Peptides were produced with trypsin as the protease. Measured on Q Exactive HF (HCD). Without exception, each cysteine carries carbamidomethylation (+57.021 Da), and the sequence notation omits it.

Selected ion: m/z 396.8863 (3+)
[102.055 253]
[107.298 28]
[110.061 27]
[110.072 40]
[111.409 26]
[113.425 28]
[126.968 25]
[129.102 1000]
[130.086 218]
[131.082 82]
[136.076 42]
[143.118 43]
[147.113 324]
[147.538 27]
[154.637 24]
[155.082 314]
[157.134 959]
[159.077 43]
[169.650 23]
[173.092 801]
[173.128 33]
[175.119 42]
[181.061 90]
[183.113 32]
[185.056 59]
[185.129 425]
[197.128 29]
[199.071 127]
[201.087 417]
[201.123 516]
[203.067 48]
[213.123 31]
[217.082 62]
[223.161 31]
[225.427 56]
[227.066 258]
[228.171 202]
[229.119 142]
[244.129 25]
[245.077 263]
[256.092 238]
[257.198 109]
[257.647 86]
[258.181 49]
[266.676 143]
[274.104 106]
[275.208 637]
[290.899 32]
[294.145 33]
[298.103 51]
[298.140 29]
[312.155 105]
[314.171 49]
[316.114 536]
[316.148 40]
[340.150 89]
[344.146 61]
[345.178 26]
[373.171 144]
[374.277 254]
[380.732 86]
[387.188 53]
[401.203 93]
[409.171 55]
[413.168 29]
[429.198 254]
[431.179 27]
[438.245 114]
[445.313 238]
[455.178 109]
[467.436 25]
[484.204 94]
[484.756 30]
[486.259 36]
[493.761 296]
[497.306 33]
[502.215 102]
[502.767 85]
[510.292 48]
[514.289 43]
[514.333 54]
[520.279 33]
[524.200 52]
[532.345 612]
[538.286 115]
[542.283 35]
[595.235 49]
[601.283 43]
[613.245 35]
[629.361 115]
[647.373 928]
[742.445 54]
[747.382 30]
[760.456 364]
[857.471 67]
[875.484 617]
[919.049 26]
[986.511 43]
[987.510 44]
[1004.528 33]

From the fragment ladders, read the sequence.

The neutral mass of the precursor (m/z 396.8863, 3+) is 1187.637 Da.

y ladder as read from the C-terminus, with water plus a proton (19.018) as the base:
y1 147.113: +128.095 = K
y2 275.208: +128.095 = K
y3 374.277: +99.069 = V
y4 445.313: +71.036 = A
y5 532.345: +87.032 = S
y6 647.373: +115.028 = D
y7 760.456: +113.083 = L/I
y8 875.484: +115.028 = D
y9 1004.528: +129.044 = E
From: last y ion; to: whole peptide (MH+); difference: 184.12 = perhaps A + L/I (order unknown)

The b-ion series, read from the N-terminus, with a start of 1.007 (one proton):
b2 185.129: +184.122 = perhaps A + L/I (order unknown)
b3 314.171: +129.042 = E
b4 429.198: +115.027 = D
b5 542.283: +113.085 = L/I

From these steps alone: {184.122}EDLDSAVKK. Each L may be isoleucine.

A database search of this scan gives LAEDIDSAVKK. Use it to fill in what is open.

184.122: LA, 184.121 by calculation
Whole peptide: calculated 1187.640 Da, measured 1187.637.

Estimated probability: 0.99
Interpreted peaks:
  147.113 y1
  275.208 y2
  374.277 y3
  445.313 y4
  223.161 y4^2+
  532.345 y5
  266.676 y5^2+
  647.373 y6
  760.456 y7
  380.732 y7^2+
  875.484 y8
  438.245 y8^2+
  1004.528 y9
  502.767 y9^2+
  538.286 y10^2+
  185.129 b2
  314.171 b3
  429.198 b4
  542.283 b5
  129.102 y1-H2O
  130.086 y1-NH3
  257.198 y2-H2O
  258.181 y2-NH3
  514.333 y5-H2O
  629.361 y6-H2O
  742.445 y7-H2O
  857.471 y8-H2O
  986.511 y9-H2O
  493.761 y9-H2O^2+
  157.134 a2
  401.203 a4
  514.289 a5
  131.082 internal SA-CO
  159.077 internal SA
  173.092 internal AE-CO
  185.056 internal DS-H2O
  201.087 internal AE
  201.123 internal DI-CO
  203.067 internal DS
  217.082 internal ED-CO
  227.066 internal ED-H2O
  228.171 internal VK
  229.119 internal DI
  245.077 internal ED
  256.092 internal DSA-H2O
  274.104 internal DSA
  298.103 internal AED-H2O
  298.140 internal IDS-H2O
  316.114 internal AED
  316.148 internal IDS
  344.146 internal DID
  373.171 internal DSAV
  387.188 internal IDSA
  431.179 internal DIDS
  102.055 imm(E)
  987.510 y9-H2O isotope